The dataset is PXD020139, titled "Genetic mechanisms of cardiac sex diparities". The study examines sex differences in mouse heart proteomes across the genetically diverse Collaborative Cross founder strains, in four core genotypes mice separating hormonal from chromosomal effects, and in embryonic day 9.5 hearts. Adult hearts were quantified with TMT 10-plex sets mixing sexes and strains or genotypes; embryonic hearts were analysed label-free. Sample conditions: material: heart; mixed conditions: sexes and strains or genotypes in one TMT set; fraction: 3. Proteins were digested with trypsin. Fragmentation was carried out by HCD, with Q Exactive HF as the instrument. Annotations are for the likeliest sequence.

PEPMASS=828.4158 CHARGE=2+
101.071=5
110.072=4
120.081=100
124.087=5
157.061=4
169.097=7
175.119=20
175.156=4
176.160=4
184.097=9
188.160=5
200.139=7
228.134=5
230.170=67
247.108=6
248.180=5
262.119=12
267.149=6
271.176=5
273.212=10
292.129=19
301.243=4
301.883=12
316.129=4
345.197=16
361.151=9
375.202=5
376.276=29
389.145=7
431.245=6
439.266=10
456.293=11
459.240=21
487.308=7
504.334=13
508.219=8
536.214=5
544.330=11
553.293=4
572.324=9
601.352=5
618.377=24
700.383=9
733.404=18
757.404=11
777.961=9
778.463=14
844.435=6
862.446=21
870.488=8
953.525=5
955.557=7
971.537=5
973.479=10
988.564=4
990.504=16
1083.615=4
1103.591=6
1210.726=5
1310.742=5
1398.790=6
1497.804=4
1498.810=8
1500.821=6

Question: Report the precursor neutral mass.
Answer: 1654.817 Da, which is the difference m/z − 1.00728 multiplied by 2.

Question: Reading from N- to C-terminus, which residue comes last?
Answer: Lysine (K).

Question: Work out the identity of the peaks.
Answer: 101.071 [imm Q]; 120.081 [imm F]; 230.170 [tag ion]; 292.129 [b3]; 375.202 [FNL internal]; 376.276 [y1]; 487.308 [y2-NH3]; 504.334 [y2]; 536.214 [b5-NH3]; 601.352 [y3-NH3]; 618.377 [y3]; 733.404 [y4]; 844.435 [y5-H2O]; 862.446 [y5]; 973.479 [y6-NH3]; 990.504 [y6]; 1103.591 [y7]

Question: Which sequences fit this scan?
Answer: {"SGFFNLQEDNQK[TMT6plex]": "very high, 99%"}

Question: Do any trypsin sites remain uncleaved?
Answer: Count: 0.

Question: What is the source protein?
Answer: Laminin subunit alpha-2 (Lama2, Q60675), residues 498 to 509.

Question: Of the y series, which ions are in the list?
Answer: y1, y2, y3, y4, y5, y6 and y7.